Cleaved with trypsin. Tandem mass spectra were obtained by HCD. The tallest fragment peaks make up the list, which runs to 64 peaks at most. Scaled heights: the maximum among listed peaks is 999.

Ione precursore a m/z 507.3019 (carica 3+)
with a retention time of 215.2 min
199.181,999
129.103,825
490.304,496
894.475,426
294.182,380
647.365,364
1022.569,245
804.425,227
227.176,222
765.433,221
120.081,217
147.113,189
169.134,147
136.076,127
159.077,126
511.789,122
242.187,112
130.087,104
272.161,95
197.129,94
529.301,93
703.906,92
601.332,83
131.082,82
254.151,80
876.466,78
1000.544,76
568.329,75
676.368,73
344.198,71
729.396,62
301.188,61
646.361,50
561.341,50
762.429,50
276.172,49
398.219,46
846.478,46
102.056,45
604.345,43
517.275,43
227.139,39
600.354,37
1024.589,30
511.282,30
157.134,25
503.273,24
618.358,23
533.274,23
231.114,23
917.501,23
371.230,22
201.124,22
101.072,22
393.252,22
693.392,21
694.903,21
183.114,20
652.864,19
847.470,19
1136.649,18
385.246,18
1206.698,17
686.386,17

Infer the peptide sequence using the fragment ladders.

Since the precursor at m/z 507.3019 has charge 3+, its neutral mass is 1518.884 Da.

y ladder (C-terminus first), start = water + proton (19.018):
y1 147.113: +128.095 = K
y2 294.182: +147.069 = F
y3 393.252: +99.070 = V
y4 490.304: +97.052 = P
y5 618.358: +128.054 = Q
y6 765.433: +147.075 = F
y7 894.475: +129.042 = E
y8 1022.569: +128.094 = K
y10 1206.698: +184.129 = a gap that may be A + L/I (this step gives no order)
Interval from the last y ion to the full peptide (MH+): 313.19 = an unread stretch

For the b series, read from the N-terminus and start from a proton (1.007):
b2 227.176: +226.169 = a gap consistent with L/I + L/I
b4 385.246: +158.070 = a gap that may be A + S, or G + T (this step gives no order)

Joining the ladders at b 227.176 and y 1206.698: 87.02 = S
Joining the ladders at b 385.246 and y 1206.698: 71.05 = A
Joining the ladders at b 385.246 and y 1022.569: 113.08 = L/I

So far the sequence reads <226.169>SALKEFQPVFK, with masses in place of the unread parts. Leu and Ile weigh the same, so both are written L.

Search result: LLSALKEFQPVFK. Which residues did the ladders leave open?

LL accounts for the 226.169 gap (calc. 226.168).
Total: 1518.881 Da calculated, 1518.884 Da from the precursor.

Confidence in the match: near certain
Fragment matches:
Imm-Q: 101.072
Imm-E: 102.056
Imm-F: 120.081
y1-H2O: 129.103
y1-NH3: 130.087
internal SA-CO: 131.082
y1: 147.113
internal SA: 159.077
internal LS-H2O: 183.114
y3(2+): 197.129
a2: 199.181
internal LS: 201.124
b2: 227.176
internal LK: 242.187
internal LSA-H2O: 254.151
internal LSA: 272.161
y2-H2O: 276.172
y2: 294.182
internal PVF: 344.198
internal LKE: 371.230
b4: 385.246
y3: 393.252
y4: 490.304
y8-NH3(2+): 503.273
y8(2+): 511.789
internal KEFQ: 533.274
y9(2+): 568.329
y5-NH3: 601.332
y5: 618.358
y11(2+): 647.365
y12-H2O(2+): 694.903
y12(2+): 703.906
y6: 765.433
y7-H2O: 876.466
y7: 894.475
y8: 1022.569
y10: 1206.698